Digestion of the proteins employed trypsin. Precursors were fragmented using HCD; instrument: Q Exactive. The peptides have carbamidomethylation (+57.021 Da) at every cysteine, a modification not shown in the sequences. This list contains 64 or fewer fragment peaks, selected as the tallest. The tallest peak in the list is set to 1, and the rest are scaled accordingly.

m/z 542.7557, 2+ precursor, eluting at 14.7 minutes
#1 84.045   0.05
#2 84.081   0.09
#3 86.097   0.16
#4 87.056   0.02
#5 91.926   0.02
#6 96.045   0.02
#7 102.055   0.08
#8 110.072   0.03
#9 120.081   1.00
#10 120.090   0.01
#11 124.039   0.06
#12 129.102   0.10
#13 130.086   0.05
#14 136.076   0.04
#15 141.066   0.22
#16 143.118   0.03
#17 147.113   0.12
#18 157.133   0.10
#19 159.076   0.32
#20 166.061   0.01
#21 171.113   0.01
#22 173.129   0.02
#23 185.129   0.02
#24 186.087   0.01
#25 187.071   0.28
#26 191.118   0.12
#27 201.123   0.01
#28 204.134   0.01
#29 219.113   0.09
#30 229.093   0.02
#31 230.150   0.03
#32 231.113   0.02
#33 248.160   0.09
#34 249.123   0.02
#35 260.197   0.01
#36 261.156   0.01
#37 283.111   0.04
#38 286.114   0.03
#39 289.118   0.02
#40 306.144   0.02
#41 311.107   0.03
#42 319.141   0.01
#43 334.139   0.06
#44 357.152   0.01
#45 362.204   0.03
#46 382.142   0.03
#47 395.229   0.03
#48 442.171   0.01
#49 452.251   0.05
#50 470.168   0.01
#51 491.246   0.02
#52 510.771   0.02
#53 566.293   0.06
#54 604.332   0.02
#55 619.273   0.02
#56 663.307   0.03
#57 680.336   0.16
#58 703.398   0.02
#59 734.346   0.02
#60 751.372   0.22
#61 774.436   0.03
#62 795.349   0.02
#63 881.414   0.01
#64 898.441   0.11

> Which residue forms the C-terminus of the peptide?
K (lysine).

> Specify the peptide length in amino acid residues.
Peptide length = 10 residues.

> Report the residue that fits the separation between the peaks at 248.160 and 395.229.
The gap is 147.069, which matches phenylalanine (F), residue mass 147.068.

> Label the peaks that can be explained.
y1 = 147.113, y2 = 248.160, y3 = 395.229, y4 = 452.251, y5 = 566.293, y6 = 680.336, y7 = 751.372, y8 = 898.441, b2 = 187.071, b3 = 334.139, y1-H2O = 129.102, y1-NH3 = 130.086, y2-H2O = 230.150, y6-NH3 = 663.307, y7-NH3 = 734.346, y8-NH3 = 881.414, a2 = 159.076, a3 = 306.144, internal AN = 186.087, internal FA-CO = 191.118, internal FA = 219.113, internal NN = 229.093, internal FT-H2O = 231.113, internal FT = 249.123, internal NNG = 286.114, internal NGF = 319.141, internal ANNG = 357.152, imm. E-H2O = 84.045, imm. K-NH3 = 84.081, imm. N = 87.056, imm. E = 102.055, imm. F = 120.081

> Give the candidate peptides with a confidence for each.
GEFANNGFTK (0.99)

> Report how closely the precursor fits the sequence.
m/z calculated: 542.7565. Resulting error: -1.5 ppm.

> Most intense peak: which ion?
m/z 120.081 is due to imm. F, that is, the immonium ion of phenylalanine.